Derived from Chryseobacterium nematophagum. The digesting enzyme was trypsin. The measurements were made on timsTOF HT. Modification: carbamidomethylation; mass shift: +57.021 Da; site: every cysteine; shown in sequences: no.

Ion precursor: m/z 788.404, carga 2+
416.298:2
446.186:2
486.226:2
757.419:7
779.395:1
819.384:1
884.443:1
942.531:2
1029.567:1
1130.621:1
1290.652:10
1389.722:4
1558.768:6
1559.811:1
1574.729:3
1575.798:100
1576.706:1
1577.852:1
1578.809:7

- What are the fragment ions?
  416.298 -> y3, 757.419 -> y6, 942.531 -> y8, 1029.567 -> y9, 1130.621 -> y10, 1290.652 -> y11, 1389.722 -> y12, 446.186 -> b3, 819.384 -> b7, 779.395 -> precursor-H2O²⁺, 1575.798 -> precursor

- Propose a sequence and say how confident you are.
  WVCTSGKPEDLKR
Assignment confidence: high, 99%

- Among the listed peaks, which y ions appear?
  y3, y6, y8, y9, y10, y11 and y12.

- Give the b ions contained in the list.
  b3 and b7.

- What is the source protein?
  Urocanate hydratase (hutU, A0A3M7TKG7), residues 445 to 457.